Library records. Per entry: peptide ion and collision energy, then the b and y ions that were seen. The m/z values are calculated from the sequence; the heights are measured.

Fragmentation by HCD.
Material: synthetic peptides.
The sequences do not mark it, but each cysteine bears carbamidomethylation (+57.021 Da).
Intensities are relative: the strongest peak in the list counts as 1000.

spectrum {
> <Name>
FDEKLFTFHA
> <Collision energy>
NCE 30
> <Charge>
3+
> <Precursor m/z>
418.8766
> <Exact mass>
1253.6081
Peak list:
227.11; 1000 y2
263.10; 160 b2
374.18; 230 y3
432.24; 330 y7 2+
475.23; 380 y4
554.28; 470 y9 2+
622.30; 660 y5
735.38; 640 y6
881.44; 170 b7
}

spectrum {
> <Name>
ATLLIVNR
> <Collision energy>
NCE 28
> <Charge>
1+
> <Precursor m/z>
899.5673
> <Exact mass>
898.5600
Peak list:
175.12; 600 y1
286.18; 180 b3
289.16; 110 y2
388.23; 130 y3
399.26; 1000 b4
501.31; 80 y4
512.34; 580 b5
611.41; 230 b6
614.40; 40 y5
727.48; 50 y6
}

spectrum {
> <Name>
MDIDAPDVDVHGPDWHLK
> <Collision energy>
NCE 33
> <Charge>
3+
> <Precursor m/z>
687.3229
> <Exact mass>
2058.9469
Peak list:
147.11; 160 y1
247.07; 1000 b2
260.20; 250 y2
360.16; 110 b3
397.26; 160 y3
475.19; 130 b4
495.25; 160 y8 2+
544.79; 60 y9 2+
546.22; 30 b5
583.34; 360 y4
602.30; 60 y10 2+
651.83; 170 y11 2+
709.35; 70 y12 2+
757.87; 590 y13 2+
793.39; 270 y14 2+
795.41; 180 y6
850.90; 420 y15 2+
852.44; 740 y7
907.45; 80 y16 2+
964.96; 50 y17 2+
989.50; 470 y8
1088.56; 140 y9
1203.59; 150 y10
1302.66; 30 y11
1417.69; 60 y12
1514.74; 80 y13
}

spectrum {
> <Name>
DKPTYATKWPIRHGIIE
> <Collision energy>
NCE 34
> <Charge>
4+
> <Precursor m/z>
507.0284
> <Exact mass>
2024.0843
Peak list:
148.06; 1000 y1
244.13; 220 b2
261.14; 300 y2
431.25; 20 y4
467.78; 40 y8 2+
532.29; 50 b13 3+
546.28; 60 b9 2+
551.29; 220 b14 3+
560.82; 30 y9 2+
568.31; 20 y5
588.99; 260 b15 3+
594.66; 80 y15 3+
624.86; 20 y10 2+
626.68; 30 b16 3+
637.36; 20 y16 3+
710.91; 40 y12 2+
724.41; 30 y6
777.38; 20 b7
792.44; 50 y13 2+
826.44; 120 b14 2+
842.96; 50 y14 2+
882.98; 90 b15 2+
905.47; 40 b8
934.55; 70 y8
1120.63; 20 y9
}

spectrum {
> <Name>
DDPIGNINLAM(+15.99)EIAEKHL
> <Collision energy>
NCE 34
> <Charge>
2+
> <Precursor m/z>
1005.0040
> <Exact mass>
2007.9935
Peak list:
132.10; 20 y1
231.06; 120 b2
269.16; 910 y2
328.11; 1000 b3
397.26; 270 y3
441.20; 140 b4
498.22; 210 b5
526.30; 170 y4
585.81; 50 y10 2+
597.34; 300 y5
612.26; 280 b6
710.42; 130 y6
725.35; 200 b7
756.40; 50 y13 2+
889.98; 140 y16 2+
952.47; 50 b9
986.50; 100 y8
1057.53; 180 y9
1170.62; 60 y10
1284.66; 150 y11
}

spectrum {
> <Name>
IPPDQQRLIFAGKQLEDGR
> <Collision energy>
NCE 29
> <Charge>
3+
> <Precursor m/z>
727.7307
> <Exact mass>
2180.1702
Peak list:
175.12; 52 y1
211.14; 121 b2
232.14; 190 y2
347.17; 17 y3
451.74; 17 y8 2+
474.77; 34 b8 2+
589.29; 34 y5
717.35; 69 y6
796.95; 17 b14 2+
879.98; 86 y15 2+
902.47; 52 y8
937.50; 34 y16 2+
973.51; 34 y9
975.53; 34 b17 2+
986.02; 1000 y17 2+
1034.55; 86 y18 2+
1120.57; 17 y10
}

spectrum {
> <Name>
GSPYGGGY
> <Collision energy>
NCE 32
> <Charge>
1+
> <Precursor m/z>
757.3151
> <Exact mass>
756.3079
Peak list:
182.08; 100 y1
239.10; 170 y2
242.11; 890 b3
296.12; 80 y3
353.15; 180 y4
405.18; 130 b4
462.20; 210 b5
516.21; 170 y5
519.22; 110 b6
576.24; 80 b7
613.26; 1000 y6
}

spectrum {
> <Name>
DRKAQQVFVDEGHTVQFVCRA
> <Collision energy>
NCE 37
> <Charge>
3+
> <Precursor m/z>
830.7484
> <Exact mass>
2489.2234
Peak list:
246.16; 80 y2
272.14; 120 b2
400.23; 230 b3
406.19; 260 y3
413.73; 140 b7 2+
471.27; 110 b4
487.26; 140 b8 2+
505.26; 290 y4
559.28; 80 y9 2+
599.33; 170 b5
652.32; 510 y5
727.38; 220 b6
755.87; 90 b13 2+
780.38; 940 y6
806.40; 170 b14 2+
826.45; 250 b7
879.45; 940 y7
973.52; 170 b8
980.50; 1000 y8
1072.59; 190 b9
1117.56; 190 y9
1174.58; 130 y10
1187.62; 360 b10
1303.62; 110 y11
1316.66; 90 b11
1373.68; 250 b12
}

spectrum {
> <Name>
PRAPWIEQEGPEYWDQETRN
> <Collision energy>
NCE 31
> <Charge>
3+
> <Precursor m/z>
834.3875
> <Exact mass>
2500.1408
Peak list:
133.06; 90 y1
254.16; 220 b2
289.16; 150 y2
304.67; 80 b5 2+
325.20; 160 b3
361.21; 70 b6 2+
390.21; 320 y3
422.25; 30 b4
425.73; 140 b7 2+
474.71; 50 y7 2+
489.76; 140 b8 2+
519.25; 240 y4
554.28; 90 b9 2+
556.24; 30 y8 2+
582.79; 120 b10 2+
608.33; 630 b5
631.32; 80 b11 2+
647.31; 610 y5
669.29; 360 y10 2+
695.84; 220 b12 2+
697.80; 110 y11 2+
721.41; 700 b6
762.34; 1000 y6
777.37; 90 b13 2+
850.46; 620 b7
870.41; 30 b14 2+
927.93; 30 b15 2+
948.42; 990 y7
978.52; 220 b8
1107.56; 440 b9
1111.48; 560 y8
1164.58; 510 b10
1240.52; 150 y9
1337.58; 270 y10
1390.68; 160 b12
1394.60; 360 y11
1523.64; 100 y12
1553.74; 70 b13
}

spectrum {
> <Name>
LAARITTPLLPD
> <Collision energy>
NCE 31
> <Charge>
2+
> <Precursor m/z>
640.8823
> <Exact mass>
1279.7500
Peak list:
231.10; 1000 y2
344.18; 50 y3
412.75; 20 b8 2+
469.30; 10 b9 2+
727.45; 40 b7
937.58; 170 b9
1050.67; 420 b10
}

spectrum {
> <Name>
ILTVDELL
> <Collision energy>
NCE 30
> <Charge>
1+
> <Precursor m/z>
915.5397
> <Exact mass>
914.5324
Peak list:
227.18; 1000 b2
245.19; 282 y2
328.22; 923 b3
427.29; 141 b4
542.32; 423 b5
671.36; 667 b6
784.45; 103 b7
}

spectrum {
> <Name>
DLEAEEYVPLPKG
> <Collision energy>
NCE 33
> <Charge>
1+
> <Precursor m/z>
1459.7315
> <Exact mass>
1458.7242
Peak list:
204.13; 50 y2
229.12; 70 b2
301.19; 1000 y3
358.16; 130 b3
414.27; 60 y4
429.20; 150 b4
511.32; 930 y5
558.24; 210 b5
610.39; 130 y6
687.28; 420 b6
773.46; 50 y7
850.35; 290 b7
902.50; 30 y8
949.41; 100 b8
1031.54; 10 y9
1046.47; 20 b9
1102.58; 20 y10
}